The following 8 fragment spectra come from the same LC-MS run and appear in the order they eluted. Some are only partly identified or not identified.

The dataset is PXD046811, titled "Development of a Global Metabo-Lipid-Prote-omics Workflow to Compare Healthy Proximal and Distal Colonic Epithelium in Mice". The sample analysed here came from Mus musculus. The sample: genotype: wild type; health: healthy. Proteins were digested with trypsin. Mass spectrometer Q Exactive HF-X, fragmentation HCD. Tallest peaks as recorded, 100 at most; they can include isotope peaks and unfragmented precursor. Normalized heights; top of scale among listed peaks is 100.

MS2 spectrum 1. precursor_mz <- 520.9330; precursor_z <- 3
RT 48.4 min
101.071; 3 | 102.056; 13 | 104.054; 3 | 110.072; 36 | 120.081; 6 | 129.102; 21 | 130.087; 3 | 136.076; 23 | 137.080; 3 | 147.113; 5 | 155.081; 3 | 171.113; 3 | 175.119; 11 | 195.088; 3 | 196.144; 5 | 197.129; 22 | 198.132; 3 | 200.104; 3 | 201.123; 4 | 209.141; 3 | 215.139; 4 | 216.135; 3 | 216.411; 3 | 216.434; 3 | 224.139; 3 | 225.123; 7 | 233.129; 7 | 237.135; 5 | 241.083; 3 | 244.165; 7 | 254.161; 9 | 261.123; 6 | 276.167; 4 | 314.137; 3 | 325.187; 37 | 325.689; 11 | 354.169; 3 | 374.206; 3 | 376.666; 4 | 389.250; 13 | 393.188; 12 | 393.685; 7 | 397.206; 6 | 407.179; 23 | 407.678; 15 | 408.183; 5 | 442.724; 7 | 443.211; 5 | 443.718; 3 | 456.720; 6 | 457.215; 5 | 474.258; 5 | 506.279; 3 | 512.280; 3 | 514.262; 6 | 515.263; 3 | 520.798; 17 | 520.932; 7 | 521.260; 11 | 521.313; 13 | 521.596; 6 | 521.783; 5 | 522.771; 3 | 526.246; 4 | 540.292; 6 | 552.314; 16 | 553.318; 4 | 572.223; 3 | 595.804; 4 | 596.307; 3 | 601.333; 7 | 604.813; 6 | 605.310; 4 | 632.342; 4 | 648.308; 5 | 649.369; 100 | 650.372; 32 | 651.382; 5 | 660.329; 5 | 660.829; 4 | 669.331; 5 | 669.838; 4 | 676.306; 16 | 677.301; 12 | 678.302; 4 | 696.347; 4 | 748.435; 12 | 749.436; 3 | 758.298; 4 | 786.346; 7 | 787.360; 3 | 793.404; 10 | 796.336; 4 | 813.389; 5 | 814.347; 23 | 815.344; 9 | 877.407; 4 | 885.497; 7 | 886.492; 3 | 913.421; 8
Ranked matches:
1. QLEE[-18.0106]GHHVPYITR, about even, 50%
2. QLE[-18.0106]EGHHVPYITR, less likely, 35%
Protein's organism: Mus musculus; Neutral mass: 1559.777 Da
Fragment assignments (first sequence): y1 +R 175.119, y2 +T 276.167, y3 +I 389.250, y4 +Y 552.314, y5 +P 649.369, y5²⁺ 325.187, y6 +V 748.435, y7 +H 885.497, y9²⁺ +GH 540.292, y10²⁺ +E[-18.0106] 595.804, y11²⁺ +E 660.329, b6 676.306, b8²⁺ +HV 456.720, y5-NH3 632.342, b2-H2O 224.139, b2-NH3 225.123, b3-NH3 354.169, b7-NH3 796.336, a1 101.071, a6 648.308, int(GH) 195.088, int(VP) 197.129, int(HV-CO) 209.141, int(IT) 215.139, int(PY-CO) 233.129, int(HV) 237.135, int(EE[-18.0106]) 241.083, int(PY) 261.123, int(PYI) 374.206, immonium E 102.056, immonium H 110.072, immonium Y 136.076, immonium Y 13C 137.080, int(VP) 13C 198.132, y5²⁺ 13C 325.689, y4 13C 553.318, y10²⁺ 13C 596.307, y5 13C 650.372, y11²⁺ 13C 660.829, y6 13C 749.436

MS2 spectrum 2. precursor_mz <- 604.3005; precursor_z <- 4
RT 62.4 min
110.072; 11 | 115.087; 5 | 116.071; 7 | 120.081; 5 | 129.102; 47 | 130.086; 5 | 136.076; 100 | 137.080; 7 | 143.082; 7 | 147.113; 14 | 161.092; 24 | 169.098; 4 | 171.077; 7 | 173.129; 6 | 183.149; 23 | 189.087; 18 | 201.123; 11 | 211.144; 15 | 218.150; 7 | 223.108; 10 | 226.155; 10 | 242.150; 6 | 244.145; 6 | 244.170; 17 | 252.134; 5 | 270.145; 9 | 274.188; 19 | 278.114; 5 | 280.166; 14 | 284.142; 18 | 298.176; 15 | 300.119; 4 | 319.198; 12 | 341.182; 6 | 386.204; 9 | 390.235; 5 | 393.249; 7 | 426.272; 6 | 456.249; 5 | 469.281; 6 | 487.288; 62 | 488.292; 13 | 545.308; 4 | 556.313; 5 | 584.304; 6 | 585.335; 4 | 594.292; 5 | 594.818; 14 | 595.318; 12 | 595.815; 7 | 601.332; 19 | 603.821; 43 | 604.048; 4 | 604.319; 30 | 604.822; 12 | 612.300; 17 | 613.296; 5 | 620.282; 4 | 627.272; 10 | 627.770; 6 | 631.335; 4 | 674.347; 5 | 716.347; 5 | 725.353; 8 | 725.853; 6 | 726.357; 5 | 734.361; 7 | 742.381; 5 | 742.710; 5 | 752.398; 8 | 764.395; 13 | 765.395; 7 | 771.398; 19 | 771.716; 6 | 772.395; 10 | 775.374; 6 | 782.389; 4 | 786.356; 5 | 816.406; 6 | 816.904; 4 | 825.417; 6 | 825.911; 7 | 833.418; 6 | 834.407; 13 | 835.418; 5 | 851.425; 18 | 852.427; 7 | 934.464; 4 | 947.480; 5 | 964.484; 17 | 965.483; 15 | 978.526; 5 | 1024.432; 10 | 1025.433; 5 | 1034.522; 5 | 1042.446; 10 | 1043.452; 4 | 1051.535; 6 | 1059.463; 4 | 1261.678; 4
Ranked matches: no confident match
Neutral mass: 2413.173 Da

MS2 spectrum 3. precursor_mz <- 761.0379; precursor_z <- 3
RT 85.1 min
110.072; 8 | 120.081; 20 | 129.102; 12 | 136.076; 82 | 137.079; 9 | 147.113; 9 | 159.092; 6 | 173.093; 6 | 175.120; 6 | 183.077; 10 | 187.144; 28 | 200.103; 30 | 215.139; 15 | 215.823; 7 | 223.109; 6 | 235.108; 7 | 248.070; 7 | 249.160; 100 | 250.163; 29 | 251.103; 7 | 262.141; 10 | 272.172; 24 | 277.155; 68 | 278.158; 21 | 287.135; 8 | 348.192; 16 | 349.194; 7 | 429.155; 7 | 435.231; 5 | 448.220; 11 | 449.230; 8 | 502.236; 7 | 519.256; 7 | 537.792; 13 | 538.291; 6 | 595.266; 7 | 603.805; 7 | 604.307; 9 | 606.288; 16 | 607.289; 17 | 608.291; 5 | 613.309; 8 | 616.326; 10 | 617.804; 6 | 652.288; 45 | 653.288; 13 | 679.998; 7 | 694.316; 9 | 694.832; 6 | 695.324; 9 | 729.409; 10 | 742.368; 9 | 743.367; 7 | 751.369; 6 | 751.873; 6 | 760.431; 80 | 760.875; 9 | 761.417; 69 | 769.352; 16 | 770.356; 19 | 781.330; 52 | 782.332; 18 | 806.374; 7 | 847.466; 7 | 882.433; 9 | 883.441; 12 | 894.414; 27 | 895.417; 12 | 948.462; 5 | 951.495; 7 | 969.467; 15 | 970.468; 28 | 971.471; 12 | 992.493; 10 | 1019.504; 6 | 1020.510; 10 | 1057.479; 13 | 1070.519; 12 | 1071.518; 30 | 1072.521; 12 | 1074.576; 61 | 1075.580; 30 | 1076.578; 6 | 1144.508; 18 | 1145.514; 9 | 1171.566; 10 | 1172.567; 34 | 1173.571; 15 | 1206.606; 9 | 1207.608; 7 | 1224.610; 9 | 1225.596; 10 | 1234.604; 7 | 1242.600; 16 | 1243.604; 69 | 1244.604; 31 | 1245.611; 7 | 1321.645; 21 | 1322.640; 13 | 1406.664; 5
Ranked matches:
1. TLN[+0.9840]GIHSNISVSYLEGC[+57.0215]YPR, more likely than not, 80%
2. TLNGIHSN[+0.9840]ISVSYLEGC[+57.0215]YPR, less likely, 20%
Protein's organism: Mus musculus; Neutral mass: 2280.092 Da
Fragment assignments (first sequence): y1 +R 175.120, y2 +P 272.172, y3 +Y 435.231, y4 +C[+57.0215] 595.266, y5 +G 652.288, y6 +E 781.330, y7 +L 894.414, y8 +Y 1057.479, y9 +S 1144.508, b2 +TL 215.139, b9 951.495, b12 +SVS 1224.610, b10-H2O 1020.510, b12-H2O 1206.606, b12-H2O²⁺ 603.805, b12-NH3²⁺ 604.307, b14-NH3²⁺ 742.368, a2 187.144, immonium H 110.072, immonium Y 136.076, immonium Y 13C 137.079, y5 13C 653.288, y6 13C 782.332, y7 13C 895.417, y9 13C 1145.514, b12-H2O 13C 1207.608

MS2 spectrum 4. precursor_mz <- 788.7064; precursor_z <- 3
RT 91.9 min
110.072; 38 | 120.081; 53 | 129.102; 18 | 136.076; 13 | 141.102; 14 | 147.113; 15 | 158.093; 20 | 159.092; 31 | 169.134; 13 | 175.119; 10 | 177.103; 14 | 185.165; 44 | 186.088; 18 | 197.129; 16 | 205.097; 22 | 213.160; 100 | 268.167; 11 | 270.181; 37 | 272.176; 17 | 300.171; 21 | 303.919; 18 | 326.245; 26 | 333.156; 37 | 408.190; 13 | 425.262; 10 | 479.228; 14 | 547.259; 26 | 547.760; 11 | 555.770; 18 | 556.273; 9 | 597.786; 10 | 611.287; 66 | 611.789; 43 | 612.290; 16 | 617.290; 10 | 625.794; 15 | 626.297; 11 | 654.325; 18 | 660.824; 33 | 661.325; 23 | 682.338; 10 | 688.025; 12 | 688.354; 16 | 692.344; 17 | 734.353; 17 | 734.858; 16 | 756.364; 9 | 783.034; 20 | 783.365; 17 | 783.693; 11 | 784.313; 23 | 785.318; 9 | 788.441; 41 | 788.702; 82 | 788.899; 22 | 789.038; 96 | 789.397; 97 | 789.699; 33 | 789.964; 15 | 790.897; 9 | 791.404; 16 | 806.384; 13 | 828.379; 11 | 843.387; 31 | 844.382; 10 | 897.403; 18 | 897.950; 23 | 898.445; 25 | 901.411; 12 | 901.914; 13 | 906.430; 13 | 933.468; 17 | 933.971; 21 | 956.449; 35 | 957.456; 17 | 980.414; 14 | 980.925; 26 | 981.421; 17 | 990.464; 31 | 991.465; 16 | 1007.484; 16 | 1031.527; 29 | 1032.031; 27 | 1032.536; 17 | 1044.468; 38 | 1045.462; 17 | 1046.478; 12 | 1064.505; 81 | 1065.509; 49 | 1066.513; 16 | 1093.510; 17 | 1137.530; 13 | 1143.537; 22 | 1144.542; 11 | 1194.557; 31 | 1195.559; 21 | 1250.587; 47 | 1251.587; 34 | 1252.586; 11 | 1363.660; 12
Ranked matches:
1. C[+39.9949]LDRSEVLHQVFISTC[+57.0215]DSSK, less likely, 35%
Neutral mass: 2363.097 Da
Fragment assignments: y1 +K 147.113, y7 784.313, y8 +I 897.403, y9 +F 1044.468, y10 +V 1143.537, b8 956.449, b9 +H 1093.510, b9²⁺ 547.259, b10²⁺ +Q 611.287, b11²⁺ +V 660.824, b12²⁺ +F 734.353, b13²⁺ +I 790.897, y1-H2O 129.102, a9 1065.509, p-NH3³⁺ 783.034, p³⁺ 788.702, immonium H 110.072, immonium F 120.081, b9²⁺ 13C 547.760, b10²⁺ 13C 611.789, b10²⁺ 13C2 612.290, b11²⁺ 13C 661.325, b12²⁺ 13C 734.858, p-NH3³⁺ 13C 783.365, p-NH3³⁺ 13C2 783.693, y7 13C 785.318, p³⁺ 13C 789.038, b13²⁺ 13C 791.404, b8 13C 957.456, y9 13C 1045.462, a9 13C 1066.513, y10 13C 1144.542

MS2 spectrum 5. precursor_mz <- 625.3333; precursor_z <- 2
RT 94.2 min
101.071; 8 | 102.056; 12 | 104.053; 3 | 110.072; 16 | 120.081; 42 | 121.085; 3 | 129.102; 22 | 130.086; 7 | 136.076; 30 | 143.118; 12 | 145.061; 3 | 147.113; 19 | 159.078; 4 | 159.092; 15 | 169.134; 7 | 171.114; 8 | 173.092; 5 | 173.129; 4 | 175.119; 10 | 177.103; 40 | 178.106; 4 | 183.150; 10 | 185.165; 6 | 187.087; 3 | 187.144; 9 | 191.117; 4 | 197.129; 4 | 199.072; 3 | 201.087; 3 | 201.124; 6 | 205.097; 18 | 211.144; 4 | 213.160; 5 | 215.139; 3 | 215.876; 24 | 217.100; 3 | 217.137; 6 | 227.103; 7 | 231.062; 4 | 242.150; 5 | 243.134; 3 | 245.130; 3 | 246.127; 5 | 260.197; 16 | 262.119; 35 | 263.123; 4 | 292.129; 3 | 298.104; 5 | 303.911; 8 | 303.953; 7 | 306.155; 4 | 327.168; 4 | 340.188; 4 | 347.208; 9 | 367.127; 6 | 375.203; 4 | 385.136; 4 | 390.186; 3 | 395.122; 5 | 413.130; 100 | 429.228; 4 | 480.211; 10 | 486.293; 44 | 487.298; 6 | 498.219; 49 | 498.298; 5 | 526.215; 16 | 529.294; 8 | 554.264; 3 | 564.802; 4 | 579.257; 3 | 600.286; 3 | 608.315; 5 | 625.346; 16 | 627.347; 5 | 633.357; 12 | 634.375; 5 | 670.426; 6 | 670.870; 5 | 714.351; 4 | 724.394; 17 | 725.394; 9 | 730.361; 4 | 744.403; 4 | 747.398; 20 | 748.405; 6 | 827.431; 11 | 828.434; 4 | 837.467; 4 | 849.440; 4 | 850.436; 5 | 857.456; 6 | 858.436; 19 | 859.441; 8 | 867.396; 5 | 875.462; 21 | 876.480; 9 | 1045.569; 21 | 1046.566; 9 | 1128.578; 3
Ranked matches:
1. GFGLQNFPELK, almost certain, 99%
Error: +1.4 ppm; Protein's organism: Mus musculus; Neutral mass: 1248.652 Da; Specificity: one end was not made by the enzyme; Residues whose order the peaks leave open: G1-F2, P8-E9
Fragment assignments: y1 +K 147.113, y2 +L 260.197, y4 +PE 486.293, y5 +F 633.357, y6 +N 747.398, y7 +Q 875.462, y9 +GL 1045.569, b2 +GF 205.097, b3 +G 262.119, b4 +L 375.203, y1-H2O 129.102, y1-NH3 130.086, y7-H2O 857.456, y7-NH3 858.436, y7-H2O²⁺ 429.228, b2-H2O 187.087, a2 177.103, a4 347.208, int(PEL) 340.188, immonium Q 101.071, immonium E 102.056, immonium F 120.081, immonium F 13C 121.085, a2 13C 178.106, b3 13C 263.123, y4 13C 487.298, y6 13C 748.405, y7-NH3 13C 859.441, y9 13C 1046.566

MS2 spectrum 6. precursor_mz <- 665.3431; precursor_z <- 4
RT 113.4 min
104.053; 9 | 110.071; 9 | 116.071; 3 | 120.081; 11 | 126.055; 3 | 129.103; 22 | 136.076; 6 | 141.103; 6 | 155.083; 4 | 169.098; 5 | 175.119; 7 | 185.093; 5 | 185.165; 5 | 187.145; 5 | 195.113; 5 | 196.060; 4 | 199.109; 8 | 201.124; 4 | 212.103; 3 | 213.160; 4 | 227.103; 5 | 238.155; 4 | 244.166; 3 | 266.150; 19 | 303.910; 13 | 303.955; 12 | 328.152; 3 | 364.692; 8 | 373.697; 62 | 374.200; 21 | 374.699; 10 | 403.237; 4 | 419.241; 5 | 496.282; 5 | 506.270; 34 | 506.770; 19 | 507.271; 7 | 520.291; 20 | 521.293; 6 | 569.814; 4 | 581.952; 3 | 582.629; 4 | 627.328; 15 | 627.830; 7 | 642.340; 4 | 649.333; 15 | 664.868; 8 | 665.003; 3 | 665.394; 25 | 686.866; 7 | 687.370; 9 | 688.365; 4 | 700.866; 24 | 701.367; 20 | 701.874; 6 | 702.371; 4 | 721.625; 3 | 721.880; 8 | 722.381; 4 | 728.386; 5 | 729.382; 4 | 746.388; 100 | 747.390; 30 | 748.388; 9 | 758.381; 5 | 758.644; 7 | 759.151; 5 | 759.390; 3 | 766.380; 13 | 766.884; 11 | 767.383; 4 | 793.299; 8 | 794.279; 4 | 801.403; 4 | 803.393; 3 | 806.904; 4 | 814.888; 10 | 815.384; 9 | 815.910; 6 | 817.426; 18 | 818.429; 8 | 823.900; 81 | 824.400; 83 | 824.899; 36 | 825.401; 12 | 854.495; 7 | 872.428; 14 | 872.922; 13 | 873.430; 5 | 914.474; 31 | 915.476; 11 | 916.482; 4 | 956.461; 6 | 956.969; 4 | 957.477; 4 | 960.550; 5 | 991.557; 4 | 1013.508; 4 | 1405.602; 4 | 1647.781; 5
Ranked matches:
1. MEPGPARPRLAPAARPGWGRAAGC[+57.0215]R, less likely, 30%
Neutral mass: 2657.343 Da
Fragment assignments: y1 +R 175.119, immonium M 104.053

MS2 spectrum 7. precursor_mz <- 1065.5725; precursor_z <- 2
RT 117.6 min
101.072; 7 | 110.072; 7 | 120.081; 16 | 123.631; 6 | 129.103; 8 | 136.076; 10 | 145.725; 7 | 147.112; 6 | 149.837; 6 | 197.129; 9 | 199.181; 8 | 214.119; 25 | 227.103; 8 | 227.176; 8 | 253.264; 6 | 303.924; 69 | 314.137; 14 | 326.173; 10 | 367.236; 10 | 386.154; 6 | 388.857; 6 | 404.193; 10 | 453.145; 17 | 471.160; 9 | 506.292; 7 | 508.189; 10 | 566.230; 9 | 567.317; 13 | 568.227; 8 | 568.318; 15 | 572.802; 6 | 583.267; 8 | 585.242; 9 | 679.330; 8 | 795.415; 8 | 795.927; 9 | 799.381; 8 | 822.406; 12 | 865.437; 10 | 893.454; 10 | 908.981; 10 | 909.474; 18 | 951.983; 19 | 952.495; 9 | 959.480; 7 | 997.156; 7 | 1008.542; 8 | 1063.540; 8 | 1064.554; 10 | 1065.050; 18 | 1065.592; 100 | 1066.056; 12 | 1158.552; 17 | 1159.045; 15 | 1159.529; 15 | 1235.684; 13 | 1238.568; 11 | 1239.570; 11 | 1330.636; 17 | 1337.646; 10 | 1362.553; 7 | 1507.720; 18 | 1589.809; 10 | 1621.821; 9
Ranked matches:
1. VNVPVLGLVQNMSVFQC[+57.0215]PK as its M+1 isotope, almost certain, 99%
Protein's organism: Mus musculus; Neutral mass: 2129.130 Da (M+1 peak); Residues whose order the peaks leave open: V1-N2, P4-L6, G7-L8, Q10-M12, S13-V14, F15-Q16, C17-P18
Fragment assignments: y1 +K 147.112, y3 +C[+57.0215]P 404.193, y5 +FQ 679.330, y7 +SV 865.437, y10 +QNM 1238.568, y11 +V 1337.646, y13 +GL 1507.720, y16²⁺ +PVL 908.981, b2 +VN 214.119, y1-H2O 129.103, immonium Q 101.072, immonium F 120.081, y10 13C 1239.570

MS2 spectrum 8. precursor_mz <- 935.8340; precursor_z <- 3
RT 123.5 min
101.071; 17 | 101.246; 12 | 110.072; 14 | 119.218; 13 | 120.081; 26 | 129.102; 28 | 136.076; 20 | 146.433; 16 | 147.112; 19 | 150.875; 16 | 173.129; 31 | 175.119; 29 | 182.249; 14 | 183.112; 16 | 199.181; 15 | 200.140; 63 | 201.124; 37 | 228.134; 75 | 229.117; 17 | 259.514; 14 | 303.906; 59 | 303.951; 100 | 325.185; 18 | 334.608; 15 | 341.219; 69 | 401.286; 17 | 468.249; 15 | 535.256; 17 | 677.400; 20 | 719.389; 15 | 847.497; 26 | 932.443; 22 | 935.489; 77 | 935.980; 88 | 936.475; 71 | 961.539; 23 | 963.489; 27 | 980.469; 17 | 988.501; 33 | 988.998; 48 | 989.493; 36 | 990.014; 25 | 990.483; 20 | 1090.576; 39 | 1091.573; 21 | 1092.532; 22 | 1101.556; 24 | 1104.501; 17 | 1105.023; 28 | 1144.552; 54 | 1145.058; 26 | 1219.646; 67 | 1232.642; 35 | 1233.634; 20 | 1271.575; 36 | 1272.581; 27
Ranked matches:
1. NLIYDNVDNKLALVEENGIFELLR as its M+1 isotope, highly likely, 90%
Protein's organism: Mus musculus; Neutral mass: 2804.480 Da (M+1 peak); Residues whose order the peaks leave open: N1-L2, Y4-V14, G18-I19, F20-E21
Fragment assignments: y1 +R 175.119, y3 +LL 401.286, y5 +FE 677.400, y7 +GI 847.497, y8 +N 961.539, y9 +E 1090.576, y10 +E 1219.646, y21²⁺ 1232.642, b2 +NL 228.134, b3 +I 341.219, a2 200.140, immonium F 120.081, immonium Y 136.076, y9 13C 1091.573